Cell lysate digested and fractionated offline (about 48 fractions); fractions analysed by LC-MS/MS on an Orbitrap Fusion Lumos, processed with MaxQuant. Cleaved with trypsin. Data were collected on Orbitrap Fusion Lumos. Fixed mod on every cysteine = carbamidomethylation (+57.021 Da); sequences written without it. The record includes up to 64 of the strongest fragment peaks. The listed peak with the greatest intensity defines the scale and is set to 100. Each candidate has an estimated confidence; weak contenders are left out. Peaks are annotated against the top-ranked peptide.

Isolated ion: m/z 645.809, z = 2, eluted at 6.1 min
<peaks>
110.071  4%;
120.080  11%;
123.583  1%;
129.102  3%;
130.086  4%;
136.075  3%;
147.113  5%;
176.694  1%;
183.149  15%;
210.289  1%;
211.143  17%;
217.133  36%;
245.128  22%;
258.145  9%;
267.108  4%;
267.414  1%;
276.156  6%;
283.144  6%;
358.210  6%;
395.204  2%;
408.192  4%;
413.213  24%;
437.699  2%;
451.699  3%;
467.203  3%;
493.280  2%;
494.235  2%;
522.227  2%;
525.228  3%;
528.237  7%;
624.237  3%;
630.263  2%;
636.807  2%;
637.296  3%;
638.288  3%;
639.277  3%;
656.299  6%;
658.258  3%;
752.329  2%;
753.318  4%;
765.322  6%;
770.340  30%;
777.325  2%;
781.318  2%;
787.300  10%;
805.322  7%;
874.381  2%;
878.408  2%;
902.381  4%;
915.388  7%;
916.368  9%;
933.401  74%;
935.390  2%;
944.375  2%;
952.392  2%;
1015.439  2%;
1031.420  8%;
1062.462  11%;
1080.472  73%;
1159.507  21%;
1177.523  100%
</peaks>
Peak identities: 1177.523 y9; 933.401 y7; 1080.472 y8; 217.133 int. PF-CO; 770.340 y6; 413.213 y3; 245.128 int. PF; 1159.507 y9-H2O; 211.143 b2; 183.149 a2; 120.080 immonium F; 1062.462 y8-H2O; 916.368 y7-NH3; 258.145 y2-H2O; 915.388 y7-H2O; 528.237 y4; 276.156 y2; 358.210 b3; 765.322 int. PFYNQD; 656.299 y5; 147.113 y1; 267.108 int. HE; 408.192 int. PFY; 753.318 y6-NH3; 110.071 immonium H; 130.086 y1-NH3; 136.075 immonium Y; 639.277 y5-NH3; 129.102 y1-H2O; 637.296 parent-NH3++; 638.288 y5-H2O; 467.203 y7++; 636.807 parent-H2O++; 752.329 y6-H2O; 878.408 b7; 395.204 y3-H2O
Candidate sequences:
1. LPFYNQDHEK | 0.99
Chemical formula: C59H83N15O18; Matched intensity: 88%; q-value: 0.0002; Neutral mass: 1289.603 Da; Residues whose order the peaks leave open: none